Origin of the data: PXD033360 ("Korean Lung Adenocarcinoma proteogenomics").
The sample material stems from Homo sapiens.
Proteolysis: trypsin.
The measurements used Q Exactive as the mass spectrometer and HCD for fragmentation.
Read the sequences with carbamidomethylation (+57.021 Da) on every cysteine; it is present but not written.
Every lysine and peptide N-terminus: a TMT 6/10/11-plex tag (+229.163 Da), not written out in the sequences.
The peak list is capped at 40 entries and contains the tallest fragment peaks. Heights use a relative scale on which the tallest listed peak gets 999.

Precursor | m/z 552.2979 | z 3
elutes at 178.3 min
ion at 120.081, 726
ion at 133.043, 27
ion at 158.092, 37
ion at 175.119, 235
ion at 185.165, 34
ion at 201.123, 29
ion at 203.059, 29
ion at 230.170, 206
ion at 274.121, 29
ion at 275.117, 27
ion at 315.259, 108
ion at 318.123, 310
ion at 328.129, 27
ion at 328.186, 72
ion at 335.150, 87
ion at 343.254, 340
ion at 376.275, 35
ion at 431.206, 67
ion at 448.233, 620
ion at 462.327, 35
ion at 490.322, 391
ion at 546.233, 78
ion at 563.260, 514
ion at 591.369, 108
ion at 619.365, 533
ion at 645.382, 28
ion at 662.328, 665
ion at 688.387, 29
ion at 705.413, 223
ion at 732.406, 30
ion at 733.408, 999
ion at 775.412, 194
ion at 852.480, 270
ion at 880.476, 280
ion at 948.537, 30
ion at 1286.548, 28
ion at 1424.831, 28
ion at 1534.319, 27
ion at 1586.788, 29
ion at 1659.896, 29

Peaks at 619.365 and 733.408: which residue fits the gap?
Delta = 114.043; match: asparagine (N) (residue mass 114.043).

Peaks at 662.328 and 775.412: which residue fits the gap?
The distance between the peaks is 113.084, which fits the residue mass of leucine or isoleucine (L/I), 113.084.

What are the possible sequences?
LFENFLVDICR 0.99

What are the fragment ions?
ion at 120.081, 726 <imm. F>
ion at 133.043, 27 <imm. C(cam)>
ion at 158.092, 37 <y1-NH3>
ion at 175.119, 235 <y1>
ion at 185.165, 34 <none>
ion at 201.123, 29 <none>
ion at 203.059, 29 <none>
ion at 230.170, 206 <tag ion>
ion at 274.121, 29 <internal IC>
ion at 275.117, 27 <none>
ion at 315.259, 108 <a1>
ion at 318.123, 310 <y2-NH3>
ion at 328.129, 27 <none>
ion at 328.186, 72 <internal LVD>
ion at 335.150, 87 <y2>
ion at 343.254, 340 <b1>
ion at 376.275, 35 <none>
ion at 431.206, 67 <y3-NH3>
ion at 448.233, 620 <y3>
ion at 462.327, 35 <a2>
ion at 490.322, 391 <b2>
ion at 546.233, 78 <y4-NH3>
ion at 563.260, 514 <y4>
ion at 591.369, 108 <a3>
ion at 619.365, 533 <b3>
ion at 645.382, 28 <none>
ion at 662.328, 665 <y5>
ion at 688.387, 29 <none>
ion at 705.413, 223 <a4>
ion at 732.406, 30 <none>
ion at 733.408, 999 <b4>
ion at 775.412, 194 <y6>
ion at 852.480, 270 <a5>
ion at 880.476, 280 <b5>
ion at 948.537, 30 <none>
ion at 1286.548, 28 <none>
ion at 1424.831, 28 <none>
ion at 1534.319, 27 <none>
ion at 1586.788, 29 <none>
ion at 1659.896, 29 <none>

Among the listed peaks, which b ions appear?
b1, b2, b3, b4 and b5.

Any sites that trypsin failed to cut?
No, none.